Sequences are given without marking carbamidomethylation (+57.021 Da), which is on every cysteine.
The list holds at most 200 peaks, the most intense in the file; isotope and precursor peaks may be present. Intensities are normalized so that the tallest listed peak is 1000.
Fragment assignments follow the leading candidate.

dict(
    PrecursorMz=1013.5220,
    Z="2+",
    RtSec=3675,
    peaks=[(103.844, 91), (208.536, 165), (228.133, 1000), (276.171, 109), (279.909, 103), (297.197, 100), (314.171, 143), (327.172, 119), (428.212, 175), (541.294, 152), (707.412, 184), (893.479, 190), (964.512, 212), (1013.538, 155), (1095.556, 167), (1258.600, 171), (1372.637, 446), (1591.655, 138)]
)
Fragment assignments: 228.133 (b2) | 276.171 (internal FK) | 314.171 (internal LEA) | 428.212 (internal NLEA) | 541.294 (b5) | 707.412 (y6) | 893.479 (y8) | 964.512 (y9) | 1095.556 (y10) | 1258.600 (y11) | 1372.637 (y12)
Plausible peptides: {"LNLEAINYMAADGDFKIK": "90%"}
Calculated monoisotopic mass: 2025.0241 Da
Explained intensity: 77%
Protein match: Galectin-1 (LGALS1, P09382)
Protein positions: 113-130
Protein's organism: Homo sapiens

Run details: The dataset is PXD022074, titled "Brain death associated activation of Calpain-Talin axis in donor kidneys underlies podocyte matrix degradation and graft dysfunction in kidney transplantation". The sample derives from Homo sapiens. Conditions of this sample: run type: fraction series; material: kidney cortex biopsy, pooled; fraction: gel slice 23. The digest was prepared with trypsin. Acquisition was done on Q Exactive HF.